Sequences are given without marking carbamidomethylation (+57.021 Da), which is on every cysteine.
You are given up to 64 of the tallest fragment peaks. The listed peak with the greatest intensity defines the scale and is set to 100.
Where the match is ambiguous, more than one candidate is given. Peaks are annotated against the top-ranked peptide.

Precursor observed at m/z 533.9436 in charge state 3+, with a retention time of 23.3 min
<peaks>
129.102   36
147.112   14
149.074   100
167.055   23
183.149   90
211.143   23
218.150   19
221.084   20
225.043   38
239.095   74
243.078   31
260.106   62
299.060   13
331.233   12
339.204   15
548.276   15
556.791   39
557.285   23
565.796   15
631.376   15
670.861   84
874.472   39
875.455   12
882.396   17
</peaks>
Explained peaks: 147.112 -> y1 +K, 218.150 -> y2 +A, 331.233 -> y3 +L, 631.376 -> y6 +GDK, 874.472 -> y8 +DQ, 565.796 -> y10++ +QQ, 670.861 -> y12++ +PI, 260.106 -> b2 +MQ, 129.102 -> y1-H2O, 556.791 -> y10-H2O++, 557.285 -> y10-NH3++, 243.078 -> b2-NH3, 183.149 -> internal PI-CO, 211.143 -> internal PI, 339.204 -> internal QPI
Shortlist:
  MQPIQQDQGDKLAK	99%
PTMs: none
Chemical formula: C67H114N20O23S
Theoretical neutral mass: 1598.8086 Da
Precursor error: +0.2 ppm
Share of listed intensity explained: 62%
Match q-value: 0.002
Precursor neutral mass: 1598.809 Da
Order not shown by the fragments: M1-Q2, P3-I4, D7-Q8, G9-K11

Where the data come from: The peptides come from proteins digested with trypsin. The experiment used Q Exactive Plus as its mass spectrometer.